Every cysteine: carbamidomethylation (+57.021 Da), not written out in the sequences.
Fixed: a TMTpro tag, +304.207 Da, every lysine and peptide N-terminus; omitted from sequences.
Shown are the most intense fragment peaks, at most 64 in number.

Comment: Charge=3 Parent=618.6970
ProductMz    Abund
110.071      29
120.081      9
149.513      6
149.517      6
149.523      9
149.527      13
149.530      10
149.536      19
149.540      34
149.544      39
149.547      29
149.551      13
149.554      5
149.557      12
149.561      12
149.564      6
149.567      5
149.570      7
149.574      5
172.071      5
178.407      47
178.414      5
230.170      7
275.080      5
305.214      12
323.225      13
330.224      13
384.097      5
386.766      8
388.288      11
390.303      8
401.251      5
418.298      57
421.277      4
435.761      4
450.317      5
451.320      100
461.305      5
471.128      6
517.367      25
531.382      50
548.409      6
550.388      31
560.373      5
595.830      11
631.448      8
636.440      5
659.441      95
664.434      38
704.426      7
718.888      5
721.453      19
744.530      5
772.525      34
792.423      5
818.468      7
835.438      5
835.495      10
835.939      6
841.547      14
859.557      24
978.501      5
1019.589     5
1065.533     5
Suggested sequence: LLQLSCNGNVK
Match probability: 0.99
PTMs: only the fixed ones | Theoretical neutral mass: 1853.0690 Da | Matched intensity: 53% | Cleavages seen: 10 of 10 | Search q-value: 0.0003 | Observed mass: 1853.069 Da
Peaks accounted for: {"internal-NG": 172.07, "internal-CN": 275.08, "cleaved tag": 305.21, "a1": 390.30, "b1": 418.30, "y1": 451.32, "b2": 531.38, "y2": 550.39, "a3": 631.45, "b3": 659.44, "y3": 664.43, "y4-NH3": 704.43, "y4": 721.45, "a4": 744.53, "b4": 772.53, "y5-NH3": 818.47, "y5": 835.50, "b5-H2O": 841.55, "b5": 859.56, "y6-NH3": 978.50, "b6": 1019.59, "y7-NH3": 1065.53}

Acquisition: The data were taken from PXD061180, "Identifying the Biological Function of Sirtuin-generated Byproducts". Organism: Homo sapiens. Conditions of this sample: strain: HCT116; material: cell lysate; extract: soluble fraction after 48-58 °C heat gradient; multiplexed treatments: water control, O-acetyl-ADP-ribose, ADP-ribose, nicotinamide, NAD, AMP (1 mM each). The protease used was trypsin. The peptide ions were fragmented by HCD; the mass spectrometer was Orbitrap Fusion Lumos.